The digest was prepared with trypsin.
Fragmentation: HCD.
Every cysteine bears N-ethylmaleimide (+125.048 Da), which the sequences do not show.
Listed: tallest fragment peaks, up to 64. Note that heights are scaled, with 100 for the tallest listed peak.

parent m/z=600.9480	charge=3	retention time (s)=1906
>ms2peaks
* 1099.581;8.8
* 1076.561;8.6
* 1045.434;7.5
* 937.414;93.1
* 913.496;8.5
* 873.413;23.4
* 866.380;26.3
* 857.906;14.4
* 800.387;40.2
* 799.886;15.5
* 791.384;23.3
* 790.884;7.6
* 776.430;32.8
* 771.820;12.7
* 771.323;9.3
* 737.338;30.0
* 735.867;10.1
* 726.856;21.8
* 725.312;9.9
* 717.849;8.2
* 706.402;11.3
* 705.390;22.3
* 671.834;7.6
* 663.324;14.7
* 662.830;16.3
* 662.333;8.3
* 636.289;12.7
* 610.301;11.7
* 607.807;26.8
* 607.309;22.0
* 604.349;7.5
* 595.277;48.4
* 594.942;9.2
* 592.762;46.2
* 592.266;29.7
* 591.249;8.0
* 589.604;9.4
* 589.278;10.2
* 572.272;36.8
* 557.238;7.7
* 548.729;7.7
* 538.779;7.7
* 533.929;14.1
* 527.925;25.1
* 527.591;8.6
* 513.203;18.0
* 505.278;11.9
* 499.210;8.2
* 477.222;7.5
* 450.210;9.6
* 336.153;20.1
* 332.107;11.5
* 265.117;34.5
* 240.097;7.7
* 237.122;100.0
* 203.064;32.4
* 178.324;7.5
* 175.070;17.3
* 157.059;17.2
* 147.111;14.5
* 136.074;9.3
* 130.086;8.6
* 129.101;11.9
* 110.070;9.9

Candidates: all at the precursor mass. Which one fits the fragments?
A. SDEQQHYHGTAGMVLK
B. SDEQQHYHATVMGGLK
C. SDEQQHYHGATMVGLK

It is B, SDEQQHYHATVMGGLK. Counting the matched b and y ions gives 11 for A, 15 for B and 11 for C.

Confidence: 99%
Labelled peaks: 110.070 = H immonium, 129.101 = y1-H2O, 130.086 = y1-NH3, 136.074 = Y immonium, 147.111 = y1, 175.070 = a2, 203.064 = b2, 332.107 = b3, 505.278 = y5, 513.203 = b8²⁺, 538.779 = y10²⁺, 548.729 = b9²⁺, 594.942 = prec-H2O³⁺, 595.277 = prec-NH3³⁺, 604.349 = y6, 607.309 = y11²⁺, 607.807 = y11²⁺ M+1, 662.333 = y12-H2O²⁺, 662.830 = y12-NH3²⁺, 705.390 = y7, 726.856 = y13-NH3²⁺, 771.323 = b14²⁺, 771.820 = b14²⁺ M+1, 776.430 = y8, 790.884 = y14-H2O²⁺, 791.384 = y14-NH3²⁺, 799.886 = y14²⁺, 913.496 = y9, 1076.561 = y10